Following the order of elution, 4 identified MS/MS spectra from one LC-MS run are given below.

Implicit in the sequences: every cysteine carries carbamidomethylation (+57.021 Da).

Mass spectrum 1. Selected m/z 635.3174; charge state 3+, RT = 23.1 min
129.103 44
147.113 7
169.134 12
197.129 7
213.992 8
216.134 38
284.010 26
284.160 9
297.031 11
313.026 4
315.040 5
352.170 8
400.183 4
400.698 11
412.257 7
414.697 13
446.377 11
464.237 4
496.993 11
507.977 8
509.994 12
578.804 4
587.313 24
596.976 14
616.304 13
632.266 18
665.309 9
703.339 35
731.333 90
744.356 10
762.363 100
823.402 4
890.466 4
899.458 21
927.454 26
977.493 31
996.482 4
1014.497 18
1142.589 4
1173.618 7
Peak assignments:
| m/z | ion |
|---|---|
| 129.103 | y(1)-H2O |
| 147.113 | y(1) |
| 169.134 | int(VP-CO) |
| 197.129 | int(VP) |
| 216.134 | int(SK) |
| 284.160 | int(PVS) |
| 400.183 | int(PSNT) |
| 412.257 | int(PVSK) |
| 464.237 | y(4) |
| 578.804 | y(11)-NH3++ |
| 587.313 | y(11)++ |
| 596.976 | y(17)+++ |
| 632.266 | b(6) |
| 665.309 | y(6) |
| 731.333 | b(7) |
| 744.356 | y(7)-H2O |
| 762.363 | y(7) |
| 890.466 | y(8) |
| 927.454 | b(9) |
| 977.493 | y(9) |
| 996.482 | b(10)-H2O |
| 1014.497 | b(10) |
| 1142.589 | b(11) |
| 1173.618 | y(11) |
ID: N[Deamidated]SVCLGVPVSKPSNTSEK
Chance of being right: 90%

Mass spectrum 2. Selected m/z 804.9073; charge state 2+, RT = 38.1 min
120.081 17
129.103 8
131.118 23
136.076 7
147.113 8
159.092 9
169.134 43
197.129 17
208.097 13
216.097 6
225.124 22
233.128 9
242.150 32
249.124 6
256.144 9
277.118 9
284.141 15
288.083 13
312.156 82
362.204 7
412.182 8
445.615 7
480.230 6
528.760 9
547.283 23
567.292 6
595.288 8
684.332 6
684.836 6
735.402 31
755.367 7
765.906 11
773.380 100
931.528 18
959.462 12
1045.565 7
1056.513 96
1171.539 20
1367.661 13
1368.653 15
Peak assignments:
| m/z | ion |
|---|---|
| 129.103 | y(1)-H2O |
| 147.113 | y(1) |
| 159.092 | imm(W) |
| 169.134 | int(PV-CO) |
| 197.129 | int(PV) |
| 216.097 | int(QS) |
| 225.124 | b(2)-NH3 |
| 242.150 | b(2) |
| 256.144 | int(PW-CO) |
| 284.141 | int(PW) |
| 312.156 | int(PVD) |
| 362.204 | y(3) |
| 412.182 | int(PEGQ) |
| 480.230 | y(8)++ |
| 528.760 | y(9)++ |
| 547.283 | y(5) |
| 595.288 | int(PVDPW) |
| 684.332 | y(12)++ |
| 684.836 | y(12)++ isotope |
| 755.367 | y(7)-H2O |
| 773.380 | y(7) |
| 959.462 | y(8) |
| 1056.513 | y(9) |
| 1171.539 | y(10) |
| 1367.661 | y(12) |
| 1368.653 | y(12) isotope |
ID: LQPVDPWPEGQSQK
Chance of being right: 99%

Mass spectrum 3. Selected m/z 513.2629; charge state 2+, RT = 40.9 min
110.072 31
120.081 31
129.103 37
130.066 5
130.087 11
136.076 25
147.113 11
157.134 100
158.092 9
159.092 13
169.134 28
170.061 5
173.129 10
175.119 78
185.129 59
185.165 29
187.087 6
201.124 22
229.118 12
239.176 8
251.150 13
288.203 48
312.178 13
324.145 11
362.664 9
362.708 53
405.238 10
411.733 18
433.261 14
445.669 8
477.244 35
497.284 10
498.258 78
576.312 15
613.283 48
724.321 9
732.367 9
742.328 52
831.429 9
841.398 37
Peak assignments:
| m/z | ion |
|---|---|
| 110.072 | imm(H) |
| 157.134 | a(2) |
| 158.092 | y(1)-NH3 |
| 159.092 | imm(W) |
| 175.119 | y(1) |
| 185.129 | b(2) |
| 201.124 | int(VE-CO) |
| 229.118 | int(VE) |
| 312.178 | y(2) |
| 324.145 | int(WH) |
| 362.664 | y(5)-H2O++ |
| 498.258 | y(3) |
| 613.283 | y(4) |
| 724.321 | y(5)-H2O |
| 742.328 | y(5) |
| 841.398 | y(6) |
ID: ALVEDWHR
Chance of being right: 99%

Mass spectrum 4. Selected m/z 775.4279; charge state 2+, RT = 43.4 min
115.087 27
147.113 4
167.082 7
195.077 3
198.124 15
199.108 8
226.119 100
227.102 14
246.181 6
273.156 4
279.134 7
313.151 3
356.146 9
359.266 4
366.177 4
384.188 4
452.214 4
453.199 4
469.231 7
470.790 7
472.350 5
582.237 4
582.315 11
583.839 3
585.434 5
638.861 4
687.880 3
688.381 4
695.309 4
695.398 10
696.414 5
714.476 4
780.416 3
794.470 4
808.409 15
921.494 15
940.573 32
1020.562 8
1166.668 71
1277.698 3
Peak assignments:
| m/z | ion |
|---|---|
| 147.113 | y(1) |
| 246.181 | y(2) |
| 313.151 | int(SPQ) |
| 356.146 | int(EPE) |
| 359.266 | y(3) |
| 366.177 | b(4)-H2O |
| 384.188 | b(4) |
| 452.214 | int(PQPE) |
| 453.199 | int(PEPE) |
| 469.231 | int(PEEL) |
| 470.790 | y(8)++ |
| 472.350 | y(4) |
| 582.237 | int(PEPEE) |
| 582.315 | int(PEELL) |
| 583.839 | y(10)++ |
| 585.434 | y(5) |
| 638.861 | y(11)-H2O++ |
| 687.880 | y(12)-NH3++ |
| 688.381 | y(12)-NH3++ isotope |
| 695.398 | int(PEELLI) |
| 714.476 | y(6) |
| 940.573 | y(8) |
| 1166.668 | y(10) |
| 1277.698 | y(11)-NH3 |
ID: ASPQPEPEELLIVK
Chance of being right: 99%

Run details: Species: Homo sapiens. MS2 fragmentation method: HCD.